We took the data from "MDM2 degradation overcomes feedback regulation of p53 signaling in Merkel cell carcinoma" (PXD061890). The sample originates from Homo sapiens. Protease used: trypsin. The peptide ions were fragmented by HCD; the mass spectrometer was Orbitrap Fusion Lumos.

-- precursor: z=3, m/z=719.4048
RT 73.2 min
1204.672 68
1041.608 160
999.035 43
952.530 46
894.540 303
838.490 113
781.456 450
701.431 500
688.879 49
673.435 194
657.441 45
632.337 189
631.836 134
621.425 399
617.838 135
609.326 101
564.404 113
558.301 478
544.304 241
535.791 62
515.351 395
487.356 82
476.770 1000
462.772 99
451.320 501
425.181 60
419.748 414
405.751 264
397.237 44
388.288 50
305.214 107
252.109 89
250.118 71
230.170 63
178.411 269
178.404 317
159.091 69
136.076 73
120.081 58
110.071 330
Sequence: [+304.2071]-PLWHNYFLC[+57.0215]GLK[+304.2071]
ID confidence: 99%
PTMs: a TMTpro tag on the N-terminus, carbamidomethylation on C9 and a TMTpro tag on K12
Formula: C91[13C]14H156N20[15N]4O22S
Precursor mass error: +1.3 ppm
Share of listed intensity explained: 77%
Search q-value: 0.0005
Protein: N-acetylgalactosamine kinase (GALK2, Q01415)
Location: 105-116
Observed mass: 2155.193 Da
Residues whose order the peaks leave open: P1-L2
Identified fragments:
- y1+, 451.320
- y2+, 564.404
- y3+, 621.425
- y4+, 781.456
- y5+, 894.540
- y6+, 1041.608
- y7+, 1204.672
- b2+, 515.351
- b3+, 701.431
- b4+, 838.490
- b4++, 419.748
- b5+, 952.530
- b5++, 476.770
- b6++, 558.301
- b7++, 631.836
- a2+, 487.356
- a3+, 673.435
- int. HN, 252.109
- int. NYF, 425.181
- immonium H, 110.071
- immonium F, 120.081
- immonium Y, 136.076
- immonium W, 159.091
- cleaved tag, 305.214
- b7++ M+1, 632.337